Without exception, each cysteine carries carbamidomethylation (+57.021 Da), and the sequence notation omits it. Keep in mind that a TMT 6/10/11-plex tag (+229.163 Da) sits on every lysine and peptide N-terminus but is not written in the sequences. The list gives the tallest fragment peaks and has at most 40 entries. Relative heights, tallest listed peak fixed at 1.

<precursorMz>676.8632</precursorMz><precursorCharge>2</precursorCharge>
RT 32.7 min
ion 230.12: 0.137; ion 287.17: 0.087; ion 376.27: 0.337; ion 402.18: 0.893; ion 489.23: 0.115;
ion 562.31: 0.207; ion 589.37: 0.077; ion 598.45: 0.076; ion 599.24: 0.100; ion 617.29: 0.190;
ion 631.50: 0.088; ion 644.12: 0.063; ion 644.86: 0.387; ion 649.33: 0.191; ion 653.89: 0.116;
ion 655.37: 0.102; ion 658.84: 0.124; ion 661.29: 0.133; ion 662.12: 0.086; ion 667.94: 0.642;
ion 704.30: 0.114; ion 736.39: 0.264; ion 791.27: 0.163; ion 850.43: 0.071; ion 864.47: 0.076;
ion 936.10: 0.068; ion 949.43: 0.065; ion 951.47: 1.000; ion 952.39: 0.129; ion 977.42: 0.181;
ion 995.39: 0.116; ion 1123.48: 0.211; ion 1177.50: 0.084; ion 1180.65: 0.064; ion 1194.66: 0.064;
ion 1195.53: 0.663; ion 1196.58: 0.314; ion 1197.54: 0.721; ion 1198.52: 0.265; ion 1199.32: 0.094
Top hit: GDSQSSWK
Match probability: 99%
PTMs: only the fixed ones
Calculated monoisotopic mass: 1351.7138 Da
Explained intensity: 54%
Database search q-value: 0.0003
Protein match: von Willebrand factor (VWF, P04275)
Residues: 2508-2515
Ion assignments:
376.27  y1
562.31  y2
649.33  y3
736.39  y4
864.47  y5
951.47  y6
287.17  b1
402.18  b2
489.23  b3
617.29  b4
704.30  b5
791.27  b6
977.42  b7
599.24  b4-H2O
589.37  a4
949.43  a7
667.94  parent-H2O++
952.39  y6 iso1

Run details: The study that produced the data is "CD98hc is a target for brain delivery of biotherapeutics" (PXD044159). The sample was prepared from Homo sapiens. Proteins were digested with trypsin. Fragment spectra were generated by CID and measured on Orbitrap Fusion. Fragment m/z values are accurate only to about 0.5.